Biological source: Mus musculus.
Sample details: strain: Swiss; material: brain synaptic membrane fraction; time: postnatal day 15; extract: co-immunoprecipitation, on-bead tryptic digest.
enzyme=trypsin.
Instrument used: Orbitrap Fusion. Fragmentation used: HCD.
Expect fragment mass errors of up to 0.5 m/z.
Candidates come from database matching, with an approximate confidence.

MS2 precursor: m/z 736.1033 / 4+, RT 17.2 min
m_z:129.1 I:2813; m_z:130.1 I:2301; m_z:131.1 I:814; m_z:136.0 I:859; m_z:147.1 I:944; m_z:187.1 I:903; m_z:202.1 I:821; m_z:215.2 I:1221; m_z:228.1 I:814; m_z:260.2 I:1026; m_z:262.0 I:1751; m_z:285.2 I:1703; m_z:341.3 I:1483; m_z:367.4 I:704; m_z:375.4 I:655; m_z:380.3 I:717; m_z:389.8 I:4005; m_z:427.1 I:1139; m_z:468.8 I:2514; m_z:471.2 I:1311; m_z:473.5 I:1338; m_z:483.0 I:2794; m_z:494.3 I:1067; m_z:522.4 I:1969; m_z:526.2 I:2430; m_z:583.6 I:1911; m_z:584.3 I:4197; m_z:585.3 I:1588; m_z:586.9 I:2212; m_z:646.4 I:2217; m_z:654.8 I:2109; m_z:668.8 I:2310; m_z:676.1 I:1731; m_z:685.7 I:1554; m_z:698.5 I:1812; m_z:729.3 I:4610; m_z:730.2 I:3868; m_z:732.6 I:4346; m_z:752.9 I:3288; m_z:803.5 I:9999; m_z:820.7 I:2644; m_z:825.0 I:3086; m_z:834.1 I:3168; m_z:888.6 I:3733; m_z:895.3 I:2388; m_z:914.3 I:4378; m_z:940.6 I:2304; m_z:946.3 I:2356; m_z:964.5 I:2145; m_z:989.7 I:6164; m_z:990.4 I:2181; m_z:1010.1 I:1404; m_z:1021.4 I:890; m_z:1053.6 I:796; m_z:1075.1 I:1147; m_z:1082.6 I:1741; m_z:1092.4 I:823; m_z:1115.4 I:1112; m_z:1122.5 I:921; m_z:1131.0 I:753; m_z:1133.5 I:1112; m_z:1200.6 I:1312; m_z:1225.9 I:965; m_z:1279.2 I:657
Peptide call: APTRGTPPWSDGLTTDDSERPQEGKDK 99%
Formula: C123H193N37O47 | Calculated monoisotopic mass: 2940.3850 Da | Explained intensity: 36% | Bond coverage: 10 of 26 | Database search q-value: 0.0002 | Protein match: Rab-like protein 6 (Rabl6, Q5U3K5) | Protein positions: 521-547 | Protein's organism: Mus musculus | Neutral mass: 2940.384 Da | Stretches of unproven order: A1-G5, T6-P7, G12-L13, T15-K25
Assigned peaks:
| m/z | ion |
|---|---|
| 147.1 | y1 |
| 262.0 | y2 |
| 341.3 | b7²⁺ |
| 389.8 | b8²⁺ or y3 |
| 483.0 | b5 |
| 526.2 | b10²⁺ |
| 583.6 | b11²⁺ |
| 668.8 | b13²⁺ |
| 752.9 | y13²⁺ |
| 803.5 | y14²⁺ |
| 888.6 | y16²⁺ |
| 946.3 | b9-H2O or y17²⁺ |
| 964.5 | b9 |
| 989.7 | y18²⁺ |
| 1082.6 | y19²⁺ |
| 1131.0 | y20²⁺ |